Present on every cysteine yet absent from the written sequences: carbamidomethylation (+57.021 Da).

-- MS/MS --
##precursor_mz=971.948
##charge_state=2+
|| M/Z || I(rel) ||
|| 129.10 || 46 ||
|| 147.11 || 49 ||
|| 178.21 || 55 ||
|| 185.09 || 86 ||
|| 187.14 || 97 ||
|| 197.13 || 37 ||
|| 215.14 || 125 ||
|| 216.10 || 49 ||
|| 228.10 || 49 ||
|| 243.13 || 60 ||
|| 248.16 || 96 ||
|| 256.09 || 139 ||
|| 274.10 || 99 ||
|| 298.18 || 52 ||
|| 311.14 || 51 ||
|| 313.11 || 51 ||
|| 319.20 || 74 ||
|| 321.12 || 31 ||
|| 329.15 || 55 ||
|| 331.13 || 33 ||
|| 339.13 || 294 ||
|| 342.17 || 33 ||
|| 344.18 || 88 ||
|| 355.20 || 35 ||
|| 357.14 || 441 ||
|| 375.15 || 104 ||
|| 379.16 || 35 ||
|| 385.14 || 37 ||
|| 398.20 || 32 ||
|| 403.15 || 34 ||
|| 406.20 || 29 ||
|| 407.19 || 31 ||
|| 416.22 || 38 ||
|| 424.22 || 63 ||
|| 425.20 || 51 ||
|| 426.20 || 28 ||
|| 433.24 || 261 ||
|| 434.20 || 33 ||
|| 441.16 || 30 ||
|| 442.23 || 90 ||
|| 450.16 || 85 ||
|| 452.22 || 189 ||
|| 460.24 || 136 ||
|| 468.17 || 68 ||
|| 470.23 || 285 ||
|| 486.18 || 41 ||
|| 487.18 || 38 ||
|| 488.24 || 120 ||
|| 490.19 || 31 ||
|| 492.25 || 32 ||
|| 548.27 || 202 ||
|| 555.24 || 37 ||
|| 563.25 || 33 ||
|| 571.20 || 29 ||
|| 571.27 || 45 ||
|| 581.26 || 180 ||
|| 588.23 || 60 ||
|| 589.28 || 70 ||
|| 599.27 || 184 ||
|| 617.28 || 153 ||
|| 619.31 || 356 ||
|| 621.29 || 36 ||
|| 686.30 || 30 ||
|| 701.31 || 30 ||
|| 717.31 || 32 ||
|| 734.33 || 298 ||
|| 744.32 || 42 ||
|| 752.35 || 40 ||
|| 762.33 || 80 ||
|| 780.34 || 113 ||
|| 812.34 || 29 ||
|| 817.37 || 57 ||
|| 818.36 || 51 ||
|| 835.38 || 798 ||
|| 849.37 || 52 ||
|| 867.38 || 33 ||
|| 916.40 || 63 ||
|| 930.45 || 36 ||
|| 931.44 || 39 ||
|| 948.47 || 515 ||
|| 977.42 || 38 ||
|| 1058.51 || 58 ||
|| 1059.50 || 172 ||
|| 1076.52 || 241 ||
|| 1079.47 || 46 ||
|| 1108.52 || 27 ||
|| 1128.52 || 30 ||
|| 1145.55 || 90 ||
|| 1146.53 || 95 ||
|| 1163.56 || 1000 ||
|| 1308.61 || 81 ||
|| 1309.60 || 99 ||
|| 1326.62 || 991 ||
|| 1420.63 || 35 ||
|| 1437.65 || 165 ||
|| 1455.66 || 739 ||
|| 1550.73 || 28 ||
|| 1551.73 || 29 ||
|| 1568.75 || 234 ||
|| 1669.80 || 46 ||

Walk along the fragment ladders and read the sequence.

Converting the precursor at m/z 971.948 (2+) to neutral mass gives 1941.881 Da.

y-ion ladder, read starting at the C-terminus, from H2O plus a proton (19.018):
y1 147.11: +128.09 = K
y2 248.16: +101.05 = T
y3 319.20: +71.04 = A
y4 433.24: +114.04 = N
y5 548.27: +115.03 = D
y6 619.31: +71.04 = A
y7 734.33: +115.02 = D
y8 835.38: +101.05 = T
y9 948.47: +113.09 = L/I
y10 1076.52: +128.05 = Q
y11 1163.56: +87.04 = S
y12 1326.62: +163.06 = Y
y13 1455.66: +129.04 = E
y14 1568.75: +113.09 = L/I
y15 1669.80: +101.05 = T
Mass difference, last y ion to MH+: 273.09 = a stretch of undetermined residues

Reading from the N-terminal end, the b series starts at a proton (1.007):
b ion 274.10: +273.09 = a gap, perhaps S + W
b ion 375.15: +101.05 = T
b ion 488.24: +113.09 = L/I
b ion 617.28: +129.04 = E
b ion 780.34: +163.06 = Y
b ion 867.38: +87.04 = S
b ion 1108.52: +241.14 = a gap, perhaps L/I + Q

Combined: [273.09 Da]TLEYSQLTDADNATK. These steps give only the mass of each gap. Each L may be isoleucine.

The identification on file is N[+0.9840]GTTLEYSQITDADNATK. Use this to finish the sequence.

273.09 Da is N[+0.9840]GT, whose residues add up to 273.096.
Peptide mass: 1941.880 Da (calculated).

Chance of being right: 99%
Matched peaks:
1163.56	y11+
1326.62	y12+
835.38	y8+
1455.66	y13+
948.47	y9+
357.14	b4-H2O+
619.31	y6+
734.33	y7+
470.23	b5-H2O+
433.24	y4+
1076.52	y10+
1568.75	y14+
548.27	y5+
599.27	b6-H2O+
1059.50	y10-NH3+
1437.65	y13-H2O+
617.28	b6+
256.09	b3-H2O+
460.24	a5+
215.14	TL internal
488.24	b5+
780.34	b7+
375.15	b4+
1309.60	y12-NH3+
274.10	b3+
187.14	TL-CO internal
248.16	y2+
1146.53	y11-NH3+
1145.55	y11-H2O+
344.18	TLE internal
1308.61	y12-H2O+
762.33	b7-H2O+
319.20	y3+
589.28	a6+
243.13	LE internal
1058.51	y10-H2O+
817.37	y8-H2O+
849.37	b8-H2O+
818.36	y8-NH3+
147.11	y1+
216.10	SQ internal
1669.80	y15+
129.10	y1-H2O+
752.35	a7+
931.44	y9-NH3+
977.42	b9-H2O+
416.22	y4-NH3+
197.13	TL-H2O internal
930.45	y9-H2O+
379.16	YSQ internal
403.15	TDAD internal
867.38	b8+
717.31	y7-NH3+
492.25	YSQI internal
1551.73	y14-NH3+
406.20	LEY internal
1550.73	y14-H2O+
1108.52	b10+